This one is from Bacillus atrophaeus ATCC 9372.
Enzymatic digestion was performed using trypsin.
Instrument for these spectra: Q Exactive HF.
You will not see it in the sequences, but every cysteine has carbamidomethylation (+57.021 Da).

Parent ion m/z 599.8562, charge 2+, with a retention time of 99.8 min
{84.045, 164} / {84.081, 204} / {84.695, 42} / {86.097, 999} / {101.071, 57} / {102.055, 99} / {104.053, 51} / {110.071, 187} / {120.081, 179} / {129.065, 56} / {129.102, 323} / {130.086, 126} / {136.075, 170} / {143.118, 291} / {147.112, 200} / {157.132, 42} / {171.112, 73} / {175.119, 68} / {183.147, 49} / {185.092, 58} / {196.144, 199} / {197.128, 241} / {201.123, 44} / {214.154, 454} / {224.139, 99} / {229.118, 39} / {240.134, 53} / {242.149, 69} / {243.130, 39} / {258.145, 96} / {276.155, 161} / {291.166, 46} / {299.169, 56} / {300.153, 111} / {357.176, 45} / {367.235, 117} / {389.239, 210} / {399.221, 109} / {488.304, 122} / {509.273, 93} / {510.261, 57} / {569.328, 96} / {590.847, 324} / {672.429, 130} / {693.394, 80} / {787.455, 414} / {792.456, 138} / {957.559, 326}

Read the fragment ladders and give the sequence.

The precursor ion at m/z 599.8562 carries charge 2+, so its neutral mass is 1197.698 Da.

Series: y; read from: C-terminus; start: water plus a proton (19.018):
y1 147.112: +128.094 = K
y2 276.155: +129.043 = E
y3 389.239: +113.084 = L/I
y4 488.304: +99.065 = V
y6 672.429: +184.125 = a gap (could be A + L/I, in either order)
y7 787.455: +115.026 = D
y9 957.559: +170.104 = a gap (could be A + V, or G + L/I, in either order)
Step from the last y ion to MH+: 241.15 = a gap (could be L/I + Q, in either order)

b ladder from the N-terminus, baseline proton = 1.007:
b2 242.149: +241.142 = a gap (could be L/I + Q, in either order)
b3 299.169: +57.020 = G

From b 299.169, y 787.455 and the neutral mass: 113.09 = L/I

What the steps support is [241.142]GLD[184.125]VLEK; they leave the rest open. Each L may be isoleucine.

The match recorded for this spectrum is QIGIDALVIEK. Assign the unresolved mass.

- QI: calculated 241.143, observed 241.142
- AL: calculated 184.121, observed 184.125
Total: 1197.697 Da calculated, 1197.698 Da from the precursor.

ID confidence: confident
Labelled peaks: 147.112 y1, 276.155 y2, 389.239 y3, 488.304 y4, 672.429 y6, 787.455 y7, 957.559 y9, 242.149 b2, 299.169 b3, 129.102 y1-H2O, 130.086 y1-NH3, 258.145 y2-H2O, 224.139 b2-H2O, 509.273 b5-H2O, 693.394 b7-H2O, 792.456 b8-H2O, 101.071 a1, 214.154 a2, 590.847 p-H2O^2, 143.118 IG-CO internal, 171.112 IG internal, 201.123 ID-CO internal, 229.118 ID internal, 300.153 IDA internal, 357.176 GIDA internal, 399.221 IGID internal, 84.045 E-H2O immonium, 84.081 K-NH3 immonium, 86.097 L/I immonium, 102.055 E immonium